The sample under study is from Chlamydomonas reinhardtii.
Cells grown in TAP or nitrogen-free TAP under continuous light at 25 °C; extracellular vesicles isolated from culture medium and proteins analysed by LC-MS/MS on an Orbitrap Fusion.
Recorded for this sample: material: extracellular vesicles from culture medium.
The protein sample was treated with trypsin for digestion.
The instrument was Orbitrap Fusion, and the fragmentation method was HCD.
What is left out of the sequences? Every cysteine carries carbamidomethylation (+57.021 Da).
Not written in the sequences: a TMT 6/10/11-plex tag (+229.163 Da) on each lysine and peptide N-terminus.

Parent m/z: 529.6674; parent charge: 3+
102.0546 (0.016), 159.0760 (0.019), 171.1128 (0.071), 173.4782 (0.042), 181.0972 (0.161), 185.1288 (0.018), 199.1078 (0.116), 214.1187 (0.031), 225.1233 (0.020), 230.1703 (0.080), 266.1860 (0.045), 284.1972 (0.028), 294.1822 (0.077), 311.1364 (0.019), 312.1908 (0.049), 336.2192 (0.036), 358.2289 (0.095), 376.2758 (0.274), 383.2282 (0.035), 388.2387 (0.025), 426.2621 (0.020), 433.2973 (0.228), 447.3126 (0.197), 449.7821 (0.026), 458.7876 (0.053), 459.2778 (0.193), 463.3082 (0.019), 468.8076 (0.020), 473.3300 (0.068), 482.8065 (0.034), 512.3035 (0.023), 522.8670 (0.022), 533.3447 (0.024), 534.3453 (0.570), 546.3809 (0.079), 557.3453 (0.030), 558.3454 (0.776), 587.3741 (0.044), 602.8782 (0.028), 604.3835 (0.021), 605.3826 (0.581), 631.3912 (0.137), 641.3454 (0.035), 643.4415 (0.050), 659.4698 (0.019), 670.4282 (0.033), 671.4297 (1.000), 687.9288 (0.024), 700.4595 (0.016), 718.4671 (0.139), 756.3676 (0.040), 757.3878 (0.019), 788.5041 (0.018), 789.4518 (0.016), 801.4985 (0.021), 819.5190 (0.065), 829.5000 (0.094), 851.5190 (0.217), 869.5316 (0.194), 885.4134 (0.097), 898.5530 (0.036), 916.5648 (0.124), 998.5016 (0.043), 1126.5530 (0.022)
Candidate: SAAVIPTIASAK (confidence 0.99)
Formula: C66[13C]8H129N15[15N]2O20; Calculated monoisotopic mass: 1585.9809 Da; Share of listed intensity explained: 77%; Backbone bonds with an ion: 10 of 11; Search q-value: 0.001; Observed mass: 1585.980 Da
Assigned peaks:
b5: 671.4297
b4: 558.3454
y4: 605.3826
y3: 534.3453
y1: 376.2758
b7-H2O: 851.5190
y2: 447.3126
b7: 869.5316
b3: 459.2778
int PT-H2O: 181.0972
y5: 718.4671
y7: 916.5648
int PT: 199.1078
cleaved tag: 230.1703
int IPT-H2O: 294.1822
int AV: 171.1128
y6: 819.5190
y7++: 458.7876
int IPT: 312.1908
y4-H2O: 587.3741
y7-H2O: 898.5530
int PTIA: 383.2282
int AVI: 284.1972
y7-H2O++: 449.7821
b2: 388.2387
y6-H2O: 801.4985
int AS: 159.0760
int IA: 185.1288
y5-H2O: 700.4595